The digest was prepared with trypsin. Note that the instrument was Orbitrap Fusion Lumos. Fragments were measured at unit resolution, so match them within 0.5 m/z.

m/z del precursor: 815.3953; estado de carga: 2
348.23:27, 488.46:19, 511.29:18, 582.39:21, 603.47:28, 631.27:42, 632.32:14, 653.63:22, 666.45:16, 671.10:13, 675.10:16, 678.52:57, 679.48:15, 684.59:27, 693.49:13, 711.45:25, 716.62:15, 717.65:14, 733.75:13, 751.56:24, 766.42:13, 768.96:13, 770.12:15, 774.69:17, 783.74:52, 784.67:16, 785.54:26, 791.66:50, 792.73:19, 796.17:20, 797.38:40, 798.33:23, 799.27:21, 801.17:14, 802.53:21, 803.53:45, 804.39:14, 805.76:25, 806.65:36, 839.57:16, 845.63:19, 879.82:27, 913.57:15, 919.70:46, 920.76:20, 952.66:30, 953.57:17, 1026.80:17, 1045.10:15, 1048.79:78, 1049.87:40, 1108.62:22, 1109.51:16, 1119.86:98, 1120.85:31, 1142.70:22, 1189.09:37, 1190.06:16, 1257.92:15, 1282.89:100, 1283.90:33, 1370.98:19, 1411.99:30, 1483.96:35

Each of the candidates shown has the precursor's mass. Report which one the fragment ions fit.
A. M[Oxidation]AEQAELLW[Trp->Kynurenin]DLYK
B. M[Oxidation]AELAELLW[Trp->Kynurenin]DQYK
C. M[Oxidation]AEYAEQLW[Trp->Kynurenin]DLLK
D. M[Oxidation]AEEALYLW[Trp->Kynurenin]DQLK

Answer: C (M[Oxidation]AEYAEQLW[Trp->Kynurenin]DLLK). How many b and y ions does each candidate match? 4 for A, 5 for B, 18 for C and 7 for D.

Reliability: highly likely, 90%
Matched peaks: [(488.46, "y4"), (678.52, "y5"), (791.66, "y6"), (919.70, "y7"), (1048.79, "y8"), (1119.86, "y9"), (1282.89, "y10"), (1411.99, "y11"), (348.23, "b3"), (511.29, "b4"), (582.39, "b5"), (711.45, "b6"), (839.57, "b7"), (952.66, "b8"), (1142.70, "b9"), (1483.96, "b12"), (693.49, "b6-18"), (806.65, "parent-18^2"), (679.48, "y5 M+1"), (792.73, "y6 M+1"), (920.76, "y7 M+1"), (953.57, "b8 M+1"), (1049.87, "y8 M+1"), (1120.85, "y9 M+1"), (1283.90, "y10 M+1")]